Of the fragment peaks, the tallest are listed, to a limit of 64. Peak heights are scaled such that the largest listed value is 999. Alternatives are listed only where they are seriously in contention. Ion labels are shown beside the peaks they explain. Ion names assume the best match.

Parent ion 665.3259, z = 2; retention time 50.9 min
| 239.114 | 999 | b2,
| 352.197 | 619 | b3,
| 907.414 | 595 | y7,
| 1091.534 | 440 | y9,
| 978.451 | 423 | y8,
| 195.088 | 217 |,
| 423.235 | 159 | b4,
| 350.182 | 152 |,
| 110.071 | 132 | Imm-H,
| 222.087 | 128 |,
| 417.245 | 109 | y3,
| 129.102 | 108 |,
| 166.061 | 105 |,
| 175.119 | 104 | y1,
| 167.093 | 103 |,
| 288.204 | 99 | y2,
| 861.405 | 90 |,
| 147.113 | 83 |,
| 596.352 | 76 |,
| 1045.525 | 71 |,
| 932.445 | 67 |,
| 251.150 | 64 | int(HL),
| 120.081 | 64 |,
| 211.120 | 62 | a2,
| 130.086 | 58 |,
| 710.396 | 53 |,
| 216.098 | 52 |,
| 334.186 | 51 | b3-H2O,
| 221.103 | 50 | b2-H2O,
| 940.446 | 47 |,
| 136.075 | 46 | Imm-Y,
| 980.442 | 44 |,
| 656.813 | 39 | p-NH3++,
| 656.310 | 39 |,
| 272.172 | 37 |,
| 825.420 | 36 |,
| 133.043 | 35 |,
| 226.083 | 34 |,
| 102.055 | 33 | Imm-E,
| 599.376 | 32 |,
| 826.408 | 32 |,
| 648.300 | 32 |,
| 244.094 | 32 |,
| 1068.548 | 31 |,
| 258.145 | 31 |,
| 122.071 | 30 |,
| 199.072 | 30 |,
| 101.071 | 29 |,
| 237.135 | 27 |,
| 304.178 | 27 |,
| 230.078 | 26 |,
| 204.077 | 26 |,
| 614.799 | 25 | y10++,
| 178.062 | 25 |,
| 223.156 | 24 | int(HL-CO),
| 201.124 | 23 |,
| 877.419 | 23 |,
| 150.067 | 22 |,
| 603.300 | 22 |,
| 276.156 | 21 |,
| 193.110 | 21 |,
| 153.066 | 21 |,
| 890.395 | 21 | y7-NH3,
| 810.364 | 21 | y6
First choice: THLAPYS(+27.99)DELR
Est. probability: 0.85
Mods: formylation on S7
Chemical formula: C58H88N16O20
Calculated mass: 1328.6361 Da
Error: +0.9 ppm
Intensity explained: 65%
Protein: Apolipoprotein A-I (APOA1, P02647)
Measured neutral mass: 1328.637 Da
Residues the ladder does not order: Y6-D8

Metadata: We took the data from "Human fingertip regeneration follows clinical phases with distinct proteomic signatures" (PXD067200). Species: Homo sapiens. Recorded for this sample: material: wound fluid; clinical group: fingertip amputation wound; treatment: silicone finger cap. Cleavage enzyme: trypsin. Recorded on Q Exactive HF.